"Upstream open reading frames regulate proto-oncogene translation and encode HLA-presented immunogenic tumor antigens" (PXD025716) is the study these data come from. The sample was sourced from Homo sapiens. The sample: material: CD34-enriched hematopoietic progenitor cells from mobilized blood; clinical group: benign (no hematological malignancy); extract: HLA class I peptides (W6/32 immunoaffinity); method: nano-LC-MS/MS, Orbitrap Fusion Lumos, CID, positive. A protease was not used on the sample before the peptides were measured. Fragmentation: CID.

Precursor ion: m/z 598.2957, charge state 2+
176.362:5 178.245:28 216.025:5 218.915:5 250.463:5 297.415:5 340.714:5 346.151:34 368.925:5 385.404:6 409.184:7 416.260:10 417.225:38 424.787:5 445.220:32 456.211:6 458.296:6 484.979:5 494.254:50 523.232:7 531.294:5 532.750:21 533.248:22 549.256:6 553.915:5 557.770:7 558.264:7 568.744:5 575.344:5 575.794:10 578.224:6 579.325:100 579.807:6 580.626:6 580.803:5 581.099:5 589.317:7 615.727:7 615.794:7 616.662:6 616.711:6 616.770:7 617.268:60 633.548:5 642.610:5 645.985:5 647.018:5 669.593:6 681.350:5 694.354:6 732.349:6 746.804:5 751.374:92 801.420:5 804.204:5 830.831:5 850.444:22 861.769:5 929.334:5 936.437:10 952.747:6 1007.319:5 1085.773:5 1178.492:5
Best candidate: (-17.03)-QPHVGDYRQL (99%)
Modified residues: cyclisation to pyroglutamate on the N-terminus; Theoretical neutral mass: 1194.5782 Da; Precursor error: -1.1 ppm; Share of listed intensity explained: 62%; Backbone bonds with an ion: 8 of 9; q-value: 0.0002; Source protein: Proteasome activator complex subunit 1 (PSME1, Q06323); Position in protein: 191-200; Species: Homo sapiens; Neutral mass: 1194.577 Da; Residues the ladder does not order: Q1-P2
Ion assignments: b3 at 346.151; internal HVGD at 409.184; y3 at 416.260; a4 at 417.225; b4 at 445.220; y8^2 at 494.254; b9^2 at 532.750; b9^2+i at 533.248; y4 at 579.325; b6 at 617.268; y5 at 694.354; y6 at 751.374; y7 at 850.444; b8 at 936.437